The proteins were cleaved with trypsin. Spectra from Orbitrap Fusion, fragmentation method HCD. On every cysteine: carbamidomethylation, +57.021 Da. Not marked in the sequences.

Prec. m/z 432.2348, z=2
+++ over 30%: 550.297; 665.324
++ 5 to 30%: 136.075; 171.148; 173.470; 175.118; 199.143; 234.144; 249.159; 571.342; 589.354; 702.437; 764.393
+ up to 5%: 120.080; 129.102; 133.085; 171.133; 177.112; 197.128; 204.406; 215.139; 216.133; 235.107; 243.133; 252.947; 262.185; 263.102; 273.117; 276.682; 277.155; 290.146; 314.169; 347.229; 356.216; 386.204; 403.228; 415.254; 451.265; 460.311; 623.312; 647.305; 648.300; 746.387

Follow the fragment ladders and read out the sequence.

With m/z 432.2348 and charge 2+, the precursor has a neutral mass of 862.455 Da.

y-ion series, C-terminus onward, starting at 19.018 (water plus a proton):
y1 175.118: +156.100 = R
y2 290.146: +115.028 = D
y3 403.228: +113.082 = L/I
y4 550.297: +147.069 = F
y5 665.324: +115.027 = D
y6 764.393: +99.069 = V
How far from the last y ion to MH+? 99.07 = V

From a start of one proton (1.007), the b ions read from the N-terminal end:
b2 199.143: +198.136 = possibly V + V
b3 314.169: +115.026 = D

Record: peptide VVDFIDR, matched; mass 862.455 Da, calculated. These steps cannot tell L from I.

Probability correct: 99%
Fragment ions: y5 665.32; y4 550.30; a2 171.15; y6 764.39; y1 175.12; b2 199.14; y5-NH3 648.30; y3 403.23; int DF 263.10; y2-NH3 273.12; b3 314.17; int DF-CO 235.11; y2 290.15; y3-NH3 386.20; imm. F 120.08; y6-H2O 746.39